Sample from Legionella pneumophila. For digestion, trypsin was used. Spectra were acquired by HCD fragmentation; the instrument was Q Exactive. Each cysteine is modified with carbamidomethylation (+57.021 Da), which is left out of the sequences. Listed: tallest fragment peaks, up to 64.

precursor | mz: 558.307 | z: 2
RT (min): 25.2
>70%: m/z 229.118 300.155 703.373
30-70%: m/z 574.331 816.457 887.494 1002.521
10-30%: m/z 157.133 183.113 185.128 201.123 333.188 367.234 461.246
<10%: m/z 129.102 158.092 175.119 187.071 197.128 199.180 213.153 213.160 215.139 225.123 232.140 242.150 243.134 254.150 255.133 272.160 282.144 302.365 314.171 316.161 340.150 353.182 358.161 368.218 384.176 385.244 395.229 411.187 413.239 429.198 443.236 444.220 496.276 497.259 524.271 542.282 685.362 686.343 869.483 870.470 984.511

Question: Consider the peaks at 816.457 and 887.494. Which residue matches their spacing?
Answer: Observed difference: 71.037. Matching residue: alanine (A). Residue mass: 71.037.

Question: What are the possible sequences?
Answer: LDALELQTGR
Confidence: secure, 99%

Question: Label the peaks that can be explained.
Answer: y1 175.119, y2 232.140, y3 333.188, y4 461.246, y5 574.331, y6 703.373, y7 816.457, y8 887.494, y9 1002.521, b2 229.118, b3 300.155, b4 413.239, b5 542.282, y1-17 158.092, y3-17 316.161, y4-18 443.236, y4-17 444.220, y6-18 685.362, y6-17 686.343, y8-18 869.483, y8-17 870.470, y9-18 984.511, b3-18 282.144, b4-18 395.229, b5-18 524.271, a2 201.123, a3 272.160, a4 385.244, internal AL-28 157.133, internal AL 185.128, internal DA 187.071, internal LE-28 215.139, internal LE-18 225.123, internal LQ 242.150, internal LE 243.134, internal ALE 314.171, internal DALE 429.198

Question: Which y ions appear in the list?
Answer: y1, y2, y3, y4, y5, y6, y7, y8 and y9.

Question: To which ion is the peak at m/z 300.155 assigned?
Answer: m/z: 300.155 | Ion: b3 | Description: the first 3 residues (LDA), charge 1+

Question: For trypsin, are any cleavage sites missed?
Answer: Count: 0.